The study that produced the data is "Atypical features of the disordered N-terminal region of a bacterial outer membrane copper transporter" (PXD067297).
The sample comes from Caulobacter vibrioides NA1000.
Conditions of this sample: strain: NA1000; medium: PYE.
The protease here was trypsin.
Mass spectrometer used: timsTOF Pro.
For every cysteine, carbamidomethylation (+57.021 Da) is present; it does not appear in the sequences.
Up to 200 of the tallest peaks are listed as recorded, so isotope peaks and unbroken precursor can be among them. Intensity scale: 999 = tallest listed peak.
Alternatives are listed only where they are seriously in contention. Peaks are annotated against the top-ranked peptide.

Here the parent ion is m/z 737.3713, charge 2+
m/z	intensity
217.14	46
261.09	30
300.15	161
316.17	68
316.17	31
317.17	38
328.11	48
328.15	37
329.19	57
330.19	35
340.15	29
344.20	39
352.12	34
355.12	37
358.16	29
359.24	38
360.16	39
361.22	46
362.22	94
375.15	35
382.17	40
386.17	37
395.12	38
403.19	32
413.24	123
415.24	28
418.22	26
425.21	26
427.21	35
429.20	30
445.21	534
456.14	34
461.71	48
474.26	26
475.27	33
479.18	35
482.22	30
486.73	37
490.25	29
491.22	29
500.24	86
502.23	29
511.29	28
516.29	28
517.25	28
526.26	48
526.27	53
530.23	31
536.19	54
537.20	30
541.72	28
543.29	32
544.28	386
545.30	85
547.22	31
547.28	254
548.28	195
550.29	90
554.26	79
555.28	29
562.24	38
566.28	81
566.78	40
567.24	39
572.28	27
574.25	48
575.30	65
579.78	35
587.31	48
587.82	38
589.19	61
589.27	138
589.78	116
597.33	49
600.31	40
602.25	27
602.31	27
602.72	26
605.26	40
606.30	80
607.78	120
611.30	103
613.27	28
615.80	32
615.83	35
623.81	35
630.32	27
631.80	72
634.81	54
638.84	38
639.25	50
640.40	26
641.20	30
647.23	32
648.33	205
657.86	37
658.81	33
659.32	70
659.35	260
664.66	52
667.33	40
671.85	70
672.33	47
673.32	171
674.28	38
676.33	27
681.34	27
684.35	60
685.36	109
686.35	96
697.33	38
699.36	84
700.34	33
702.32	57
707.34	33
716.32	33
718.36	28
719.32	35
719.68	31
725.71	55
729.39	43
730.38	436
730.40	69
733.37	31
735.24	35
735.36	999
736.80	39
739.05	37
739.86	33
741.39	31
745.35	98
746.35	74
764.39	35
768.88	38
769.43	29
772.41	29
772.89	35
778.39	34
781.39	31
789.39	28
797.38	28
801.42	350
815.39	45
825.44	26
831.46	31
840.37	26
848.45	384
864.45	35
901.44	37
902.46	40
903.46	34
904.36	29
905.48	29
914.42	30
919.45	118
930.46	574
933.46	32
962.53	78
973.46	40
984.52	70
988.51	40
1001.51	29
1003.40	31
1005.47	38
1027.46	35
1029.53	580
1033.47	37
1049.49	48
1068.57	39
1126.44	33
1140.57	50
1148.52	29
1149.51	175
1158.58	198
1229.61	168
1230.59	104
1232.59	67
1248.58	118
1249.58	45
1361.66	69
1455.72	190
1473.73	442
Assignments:
* 359.24 = y(3)+
* 474.26 = y(4)+
* 545.30 = y(5)+
* 659.35 = y(6)+
* 730.38 = y(7)+
* 801.42 = y(8)+
* 930.46 = y(9)+
* 1029.53 = y(10)+
* 1158.58 = y(11)+
* 579.78 = y(11)++
* 1229.61 = y(12)+
* 671.85 = y(13)++
* 316.17 = b(3)+
* 445.21 = b(4)+
* 544.28 = b(5)+
* 673.32 = b(6)+
* 815.39 = b(8)+
* 1140.57 = y(11)-H2O+
* 606.30 = y(12)-H2O++
* 526.27 = b(5)-H2O+
* 797.38 = b(8)-H2O+
* 217.14 = a(2)+
* 1473.73 = parent+
* 300.15 = int. AEV
* 340.15 = int. EVE-H2O
* 358.16 = int. EVE
* 386.17 = int. EAAN
* 413.24 = int. LAEV
Call: MLAEVEAANADLAR [firm]
Chemical formula: C61H104N18O22S; Error: -0.9 ppm; Bond coverage: 11 of 13; From protein: Uncharacterized protein (CCNA_03497, A0A0H3CF35); Position in protein: 10-23; Taxon: Caulobacter vibrioides; Order not fixed by the main ion series: L12-R14
Further peaks fit a co-eluting peptide: VKVGEDAYGEEALISTGEVSR (3+, m/z 737.04): y(3)+ 361.22, y(5)+ 547.28, y(6)+ 648.33, b(7)+ 699.36, y(7)+ 735.36, y(8)+ 848.45, b(9)+ 919.45, b(12)+ 1248.58, b(13)+ 1361.66